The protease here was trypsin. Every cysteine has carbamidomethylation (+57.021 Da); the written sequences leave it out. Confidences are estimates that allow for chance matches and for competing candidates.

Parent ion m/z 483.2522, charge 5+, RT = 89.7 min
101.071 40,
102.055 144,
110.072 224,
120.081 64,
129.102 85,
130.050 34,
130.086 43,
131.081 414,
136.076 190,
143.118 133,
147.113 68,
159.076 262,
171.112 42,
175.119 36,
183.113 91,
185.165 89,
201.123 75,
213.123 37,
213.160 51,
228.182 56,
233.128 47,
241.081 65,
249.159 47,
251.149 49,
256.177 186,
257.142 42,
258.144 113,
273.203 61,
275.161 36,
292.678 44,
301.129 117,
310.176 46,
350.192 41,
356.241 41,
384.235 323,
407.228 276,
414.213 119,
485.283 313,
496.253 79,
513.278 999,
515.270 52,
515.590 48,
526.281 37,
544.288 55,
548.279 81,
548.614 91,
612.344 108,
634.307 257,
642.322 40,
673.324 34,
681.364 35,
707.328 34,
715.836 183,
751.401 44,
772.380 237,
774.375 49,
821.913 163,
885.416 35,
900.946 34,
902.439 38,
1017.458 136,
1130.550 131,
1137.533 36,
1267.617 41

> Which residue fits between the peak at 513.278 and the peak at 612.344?
The distance between the peaks is 99.066, which fits the residue mass of valine (V), 99.068.

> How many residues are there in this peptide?
Residues: 20.

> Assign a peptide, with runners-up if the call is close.
* RVQEVSAVLYHLDQTEHPYK	0.99

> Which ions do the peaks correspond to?
ion	m/z
y_1	147.113
y_2	310.176
y_3	407.228
y_4	544.288
y_5	673.324
y_6	774.375
y_7	902.439
y_8	1017.458
y_9	1130.550
y_10	1267.617
y_10 2+	634.307
y_11 2+	715.836
y_12 2+	772.380
y_13 2+	821.913
y_13 3+	548.279
y_15 2+	900.946
b_2	256.177
b_3	384.235
b_4	513.278
b_4 2+	257.142
b_5	612.344
b_6 2+	350.192
y_1-H2O	129.102
y_1-NH3	130.086
y_4-H2O	526.281
y_7-NH3	885.416
y_11-NH3 2+	707.328
b_2-NH3 2+	120.081
b_4-NH3	496.253
b_6-H2O	681.364
a_2	228.182
a_3	356.241
a_4	485.283
int(SA-CO)	131.081
int(AV-CO)	143.118
int(SA)	159.076
int(AV)	171.112
int(VL-CO)	185.165
int(VL)	213.160
int(HL)	251.149
int(VSA)	258.144
int(YH)	301.129
int(LYH)	414.213
immonium Q	101.071
immonium E	102.055
immonium H	110.072
immonium Y	136.076
y_13 3+ isotope	548.614